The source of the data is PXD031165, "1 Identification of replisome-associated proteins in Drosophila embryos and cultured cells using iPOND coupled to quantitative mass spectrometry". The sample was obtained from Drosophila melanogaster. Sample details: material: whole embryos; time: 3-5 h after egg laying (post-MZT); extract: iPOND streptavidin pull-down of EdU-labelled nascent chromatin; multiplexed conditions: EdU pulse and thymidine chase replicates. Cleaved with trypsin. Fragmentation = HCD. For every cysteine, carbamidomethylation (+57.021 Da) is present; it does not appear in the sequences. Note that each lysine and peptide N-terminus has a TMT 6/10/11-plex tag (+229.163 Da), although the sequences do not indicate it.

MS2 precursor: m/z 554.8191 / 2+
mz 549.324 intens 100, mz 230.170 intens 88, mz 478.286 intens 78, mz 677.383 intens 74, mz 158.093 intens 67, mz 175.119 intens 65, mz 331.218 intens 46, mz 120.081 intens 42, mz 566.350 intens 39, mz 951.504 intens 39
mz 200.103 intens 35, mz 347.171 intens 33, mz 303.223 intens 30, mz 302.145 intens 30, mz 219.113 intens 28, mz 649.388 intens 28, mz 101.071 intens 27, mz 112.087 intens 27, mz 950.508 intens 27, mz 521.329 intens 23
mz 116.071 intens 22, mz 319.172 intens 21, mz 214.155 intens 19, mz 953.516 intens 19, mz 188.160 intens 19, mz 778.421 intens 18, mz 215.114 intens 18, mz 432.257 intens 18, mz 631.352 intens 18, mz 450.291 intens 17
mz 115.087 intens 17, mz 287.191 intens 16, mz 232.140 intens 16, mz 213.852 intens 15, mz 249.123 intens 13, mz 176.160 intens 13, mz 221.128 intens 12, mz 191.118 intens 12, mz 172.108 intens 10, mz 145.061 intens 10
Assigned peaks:
y1+: 175.119
y2+: 232.140
y3+: 319.172
y4+: 432.257
y6+: 631.352
y7+: 778.421
b1+: 331.218
b2+: 478.286
b3+: 549.324
b4+: 677.383
y1-NH3+: 158.093
y2-NH3+: 215.114
y3-NH3+: 302.145
a1+: 303.223
a2+: 450.291
a3+: 521.329
a4+: 649.388
int SG: 145.061
int AQ-CO: 172.108
int FA-CO: 191.118
int AQ: 200.103
int FA: 219.113
int FAQ: 347.171
imm Q: 101.071
imm R-NH3: 112.087
imm F: 120.081
whole tag: 230.170
Matches: {"TFAQISGR": "very strong, 99%"}
Mods: only the fixed ones | Calculated mass: 1107.6239 Da | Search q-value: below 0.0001 | Stretches of unproven order: none